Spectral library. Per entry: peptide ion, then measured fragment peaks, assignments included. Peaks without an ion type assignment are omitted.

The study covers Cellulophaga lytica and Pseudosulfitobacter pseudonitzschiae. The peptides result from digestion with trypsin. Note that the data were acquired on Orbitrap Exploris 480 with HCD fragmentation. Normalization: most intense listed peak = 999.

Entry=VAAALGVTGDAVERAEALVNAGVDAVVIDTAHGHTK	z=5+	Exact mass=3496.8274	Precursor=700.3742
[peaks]
	Mz 129.102 Int 182 y(1)-H2O
	Mz 143.118 Int 211 a(2)
	Mz 171.113 Int 260 b(2)
	Mz 186.087 Int 153 internal-NA
	Mz 214.119 Int 246 internal-VN
	Mz 242.151 Int 302 b(3)
	Mz 243.109 Int 104 internal-NAG
	Mz 274.102 Int 104 internal-TGD
	Mz 286.140 Int 202 internal-DAV
	Mz 313.188 Int 350 b(4)
	Mz 327.204 Int 191 internal-LVN
	Mz 343.161 Int 157 internal-GDAV
	Mz 385.211 Int 105 internal-AEAL
	Mz 398.276 Int 109 a(5)
	Mz 426.271 Int 275 b(5)
	Mz 442.238 Int 216 y(4)
	Mz 483.294 Int 247 b(6)
	Mz 539.787 Int 398 y(10) 2+
	Mz 579.297 Int 127 y(5)
	Mz 582.360 Int 182 b(7)
	Mz 589.321 Int 258 y(11) 2+
	Mz 624.839 Int 243 y(12) 2+
	Mz 682.352 Int 999 y(13) 2+
	Mz 691.375 Int 168 b(15) 2+
	Mz 706.368 Int 204 y(21) 3+
	Mz 731.881 Int 241 y(14) 2+
	Mz 751.390 Int 290 y(7)
	Mz 755.896 Int 299 b(16) 2+
	Mz 760.396 Int 772 y(15) 2+
	Mz 782.408 Int 116 b(17)-H2O 2+
	Mz 791.416 Int 527 b(17) 2+
	Mz 795.917 Int 381 y(16) 2+
	Mz 847.964 Int 157 b(18) 2+
	Mz 852.937 Int 545 y(17) 2+
	Mz 866.415 Int 347 y(8)
	Mz 902.465 Int 168 y(18) 2+
	Mz 972.830 Int 146 y(29) 3+
	Mz 973.171 Int 323 y(29) 3+ iso1
	Mz 979.498 Int 613 y(9)
	Mz 1078.572 Int 681 y(10)
Match confidence: 99%

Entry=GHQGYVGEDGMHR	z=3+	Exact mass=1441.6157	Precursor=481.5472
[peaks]
	Mz 102.055 Int 296 imm(E)
	Mz 104.053 Int 667 imm(M)
	Mz 110.071 Int 250 imm(H)
	Mz 136.075 Int 597 imm(Y)
	Mz 167.093 Int 183 a(2)
	Mz 175.119 Int 867 y(1)
	Mz 195.088 Int 519 b(2)
	Mz 312.177 Int 176 y(2)
	Mz 323.146 Int 158 b(3)
	Mz 363.654 Int 176 y(6)-H2O 2+
	Mz 401.163 Int 213 y(7) 2+
	Mz 500.241 Int 658 y(4)
	Mz 515.233 Int 411 a(5)
	Mz 543.232 Int 602 b(5)
	Mz 615.267 Int 752 y(5)
	Mz 642.301 Int 206 b(6)
	Mz 699.324 Int 284 b(7)
	Mz 744.307 Int 144 y(6)
	Mz 801.330 Int 999 y(7)
	Mz 900.395 Int 166 y(8)
Match confidence: 99%

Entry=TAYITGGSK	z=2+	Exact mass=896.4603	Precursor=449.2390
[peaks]
	Mz 129.102 Int 319 y(1)-H2O
	Mz 130.086 Int 63 y(1)-NH3
	Mz 136.076 Int 584 imm(Y)
	Mz 145.097 Int 787 a(2)
	Mz 147.113 Int 125 y(1)
	Mz 173.092 Int 398 b(2)
	Mz 215.138 Int 24 internal-IT
	Mz 234.144 Int 52 y(2)
	Mz 249.160 Int 172 internal-YI-CO
	Mz 277.155 Int 50 internal-YI
	Mz 291.166 Int 68 y(3)
	Mz 303.131 Int 23 internal-TGGS
	Mz 336.156 Int 85 b(3)
	Mz 348.188 Int 176 y(4)
	Mz 354.188 Int 23 y(7)-H2O 2+
	Mz 363.194 Int 37 y(7) 2+
	Mz 431.229 Int 49 b(4)-H2O
	Mz 440.229 Int 38 prec-H2O 2+
	Mz 544.304 Int 38 y(6)-H2O
	Mz 562.321 Int 503 y(6)
	Mz 707.366 Int 50 y(7)-H2O
	Mz 725.383 Int 999 y(7)
	Mz 796.419 Int 149 y(8)
Match confidence: 99%